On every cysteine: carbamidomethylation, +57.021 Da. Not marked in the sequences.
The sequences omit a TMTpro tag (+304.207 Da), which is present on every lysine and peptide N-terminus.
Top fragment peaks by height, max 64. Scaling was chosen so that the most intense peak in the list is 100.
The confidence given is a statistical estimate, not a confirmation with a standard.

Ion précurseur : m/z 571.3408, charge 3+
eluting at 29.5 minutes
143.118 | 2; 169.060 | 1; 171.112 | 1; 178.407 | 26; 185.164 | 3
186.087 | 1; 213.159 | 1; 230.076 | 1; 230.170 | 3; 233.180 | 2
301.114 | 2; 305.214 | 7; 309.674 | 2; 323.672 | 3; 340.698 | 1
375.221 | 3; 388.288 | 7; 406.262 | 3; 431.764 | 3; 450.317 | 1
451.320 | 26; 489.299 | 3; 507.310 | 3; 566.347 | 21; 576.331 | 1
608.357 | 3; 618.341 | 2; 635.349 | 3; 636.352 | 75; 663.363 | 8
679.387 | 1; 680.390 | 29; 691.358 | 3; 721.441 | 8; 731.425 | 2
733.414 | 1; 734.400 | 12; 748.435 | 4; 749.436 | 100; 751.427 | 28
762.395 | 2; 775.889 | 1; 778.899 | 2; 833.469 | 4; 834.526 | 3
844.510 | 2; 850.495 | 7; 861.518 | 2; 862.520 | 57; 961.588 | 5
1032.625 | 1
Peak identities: 451.320: y(1); 566.347: y(2); 680.390: y(3); 340.698: y(3)(2+); 751.427: y(4); 850.495: y(5); 406.262: b(1); 507.310: b(2); 636.352: b(3); 749.436: b(4); 862.520: b(5); 961.588: b(6); 1032.625: b(7); 663.363: y(3)-NH3; 733.414: y(4)-H2O; 734.400: y(4)-NH3; 833.469: y(5)-NH3; 489.299: b(2)-H2O; 618.341: b(3)-H2O; 731.425: b(4)-H2O; 844.510: b(5)-H2O; 608.357: a(3); 721.441: a(4); 834.526: a(5); 143.118: int VA-CO; 171.112: int VA; 185.164: int LV-CO; 186.087: int AN; 213.159: int LV; 230.076: int ND; 301.114: int AND; 305.214: cleaved tag
ID: TTEILVANDK (99%)
Modifications: only the fixed ones; Elemental formula: C63[13C]14H132N14[15N]4O24; Calculated monoisotopic mass: 1711.0013 Da; Mass error: -0.4 ppm; Explained intensity: 86%; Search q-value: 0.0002

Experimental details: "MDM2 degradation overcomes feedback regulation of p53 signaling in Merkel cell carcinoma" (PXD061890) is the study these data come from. organism=Homo sapiens. Peptides were generated by digestion with trypsin. These are HCD spectra acquired on Orbitrap Fusion Lumos.